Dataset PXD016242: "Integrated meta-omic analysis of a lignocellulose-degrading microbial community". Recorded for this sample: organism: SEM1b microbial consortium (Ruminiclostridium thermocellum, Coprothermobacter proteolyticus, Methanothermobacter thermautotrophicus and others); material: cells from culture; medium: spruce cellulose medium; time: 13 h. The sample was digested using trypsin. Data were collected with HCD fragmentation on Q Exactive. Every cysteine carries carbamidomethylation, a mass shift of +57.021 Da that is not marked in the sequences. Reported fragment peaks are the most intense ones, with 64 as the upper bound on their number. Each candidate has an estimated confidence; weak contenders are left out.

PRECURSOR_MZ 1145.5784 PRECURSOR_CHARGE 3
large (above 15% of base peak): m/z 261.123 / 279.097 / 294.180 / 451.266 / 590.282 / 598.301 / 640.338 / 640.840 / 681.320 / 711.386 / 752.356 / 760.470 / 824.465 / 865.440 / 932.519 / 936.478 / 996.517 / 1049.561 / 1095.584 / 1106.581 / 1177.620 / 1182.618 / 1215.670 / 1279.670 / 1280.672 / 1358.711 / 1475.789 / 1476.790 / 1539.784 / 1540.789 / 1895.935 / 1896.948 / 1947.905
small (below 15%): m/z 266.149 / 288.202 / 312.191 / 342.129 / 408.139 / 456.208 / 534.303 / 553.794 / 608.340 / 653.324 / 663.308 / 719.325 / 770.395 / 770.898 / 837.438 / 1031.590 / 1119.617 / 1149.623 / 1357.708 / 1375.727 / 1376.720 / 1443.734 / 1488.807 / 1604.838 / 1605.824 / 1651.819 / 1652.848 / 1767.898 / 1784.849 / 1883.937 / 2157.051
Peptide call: DILDSHAIALGAPTIYDEPYPSVGDLLM(+15.99)YLR
Estimated confidence: 99%
Runners-up: none
Formula: C156H240N36O49S
Error: +0.5 ppm
Explained intensity: 93%
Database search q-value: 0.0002
Protein: FprA family A-type flavoprotein (DNK57_04460, A0A842YN89)
Location: 304-334
Protein's organism: Methanothermobacter thermautotrophicus
Measured neutral mass: 3433.713 Da
Stretches of unproven order: D1-H6, P13-T14, Y16-E18, P19-Y20, G24-D25, L30-R31
Fragment assignments:
- y2, 288.20
- y3, 451.27
- y4, 598.30
- y5, 711.39
- y6, 824.47
- y8, 996.52
- y9, 1095.58
- y10, 1182.62
- y11, 1279.67
- y11^2, 640.34
- y13, 1539.78
- y13^2, 770.40
- b6, 681.32
- b7, 752.36
- b8, 865.44
- b9, 936.48
- b10, 1049.56
- b11, 1106.58
- b11^2, 553.79
- b12, 1177.62
- b14, 1375.73
- b15, 1488.81
- b18, 1895.94
- y4-CH4SO, 534.30
- y6-CH4SO, 760.47
- y8-CH4SO, 932.52
- y9-CH4SO, 1031.59
- y11-CH4SO, 1215.67
- y11-CH4SO^2, 608.34
- y13-CH4SO, 1475.79
- y14-CH4SO, 1604.84
- b6-H2O, 663.31
- b14-H2O, 1357.71
- a6, 653.32
- a12, 1149.62
- internal PY, 261.12
- internal YD, 279.10
- internal PTI-H2O, 294.18
- internal PTI, 312.19
- internal DEP, 342.13
- internal YDE, 408.14
- internal PSVGD, 456.21
- internal PTIYD, 590.28
- internal PTIYDE, 719.33
- y11^2+i, 640.84
- y13^2+i, 770.90
- y11+i, 1280.67
- b14-H2O+i, 1358.71
- b14+i, 1376.72
- y13-CH4SO+i, 1476.79
- y13+i, 1540.79
- b18+i, 1896.95